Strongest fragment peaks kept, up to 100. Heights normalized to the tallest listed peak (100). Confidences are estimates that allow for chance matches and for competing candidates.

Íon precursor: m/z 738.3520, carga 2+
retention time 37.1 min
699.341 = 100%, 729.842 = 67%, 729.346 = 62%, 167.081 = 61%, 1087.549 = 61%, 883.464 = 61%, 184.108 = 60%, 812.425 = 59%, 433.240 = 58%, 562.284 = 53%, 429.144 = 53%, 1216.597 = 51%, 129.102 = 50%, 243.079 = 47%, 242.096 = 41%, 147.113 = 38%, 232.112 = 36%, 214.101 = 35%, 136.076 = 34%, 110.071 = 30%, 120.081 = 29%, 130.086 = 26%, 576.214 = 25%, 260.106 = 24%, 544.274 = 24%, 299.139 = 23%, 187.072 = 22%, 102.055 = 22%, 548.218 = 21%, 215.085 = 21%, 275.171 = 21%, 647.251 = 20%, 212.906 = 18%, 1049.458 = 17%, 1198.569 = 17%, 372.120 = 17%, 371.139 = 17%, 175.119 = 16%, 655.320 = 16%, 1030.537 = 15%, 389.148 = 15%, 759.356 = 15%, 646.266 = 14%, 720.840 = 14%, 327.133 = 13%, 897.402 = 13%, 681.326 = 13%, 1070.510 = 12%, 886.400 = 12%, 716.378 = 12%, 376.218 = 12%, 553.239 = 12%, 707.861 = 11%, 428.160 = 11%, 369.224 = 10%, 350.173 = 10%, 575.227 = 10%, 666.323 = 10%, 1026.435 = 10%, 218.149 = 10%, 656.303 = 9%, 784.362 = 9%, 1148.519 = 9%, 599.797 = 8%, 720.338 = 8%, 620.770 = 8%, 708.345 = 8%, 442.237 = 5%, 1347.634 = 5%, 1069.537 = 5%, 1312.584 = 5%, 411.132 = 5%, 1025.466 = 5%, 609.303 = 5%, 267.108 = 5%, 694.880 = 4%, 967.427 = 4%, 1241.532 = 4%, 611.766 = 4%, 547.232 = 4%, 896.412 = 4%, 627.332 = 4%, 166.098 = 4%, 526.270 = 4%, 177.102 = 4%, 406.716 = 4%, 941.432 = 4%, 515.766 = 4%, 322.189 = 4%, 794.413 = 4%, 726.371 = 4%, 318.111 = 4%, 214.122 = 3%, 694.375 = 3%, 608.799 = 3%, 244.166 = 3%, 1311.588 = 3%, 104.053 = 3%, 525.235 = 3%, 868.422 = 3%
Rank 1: QMEGFALHEGTGAK [99%]
PTMs: none | Molecular formula: C63H98N18O21S | Share of listed intensity explained: 72% | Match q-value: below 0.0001 | Order not shown by the fragments: none
Peak identities:
* 699.341 = y7
* 729.842 = precursor-17^2
* 729.346 = precursor-18^2
* 1087.549 = y11
* 883.464 = y9
* 812.425 = y8
* 433.240 = y5
* 562.284 = y6
* 429.144 = b4-17
* 1216.597 = y12
* 129.102 = y1-18
* 243.079 = b2-17
* 242.096 = b2-18
* 147.113 = y1
* 232.112 = a2
* 110.071 = imm. H
* 120.081 = imm. F
* 130.086 = y1-17
* 576.214 = b5-17
* 260.106 = b2
* 544.274 = y11^2
* 187.072 = EG internal
* 102.055 = imm. E
* 275.171 = y3
* 647.251 = b6-17
* 1198.569 = y12-18
* 372.120 = b3-17
* 371.139 = b3-18
* 1030.537 = y10
* 389.148 = b3
* 759.356 = b7-18
* 646.266 = b6-18
* 897.402 = b8-17
* 681.326 = y7-18
* 376.218 = y4
* 428.160 = b4-18
* 350.173 = y7^2
* 575.227 = b5-18
* 1026.435 = b9-17
* 218.149 = y2
* 599.797 = y12-18^2
* 620.770 = b12-18^2
* 442.237 = y9^2
* 1347.634 = y13
* 1069.537 = y11-18
* 1312.584 = b13-18 isotope
* 609.303 = y12^2 isotope
* 267.108 = HE internal
* 1241.532 = b12-17
* 896.412 = b8-18
* 406.716 = y8^2
* 515.766 = y10^2
* 322.189 = ALH internal
* 794.413 = y8-18
* 318.111 = MEG internal
* 608.799 = y12^2
* 1311.588 = b13-18
* 104.053 = imm. M

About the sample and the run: Sample source (organism): Dreissena polymorpha. Proteins were proteolysed with trypsin. Instrument | Q Exactive.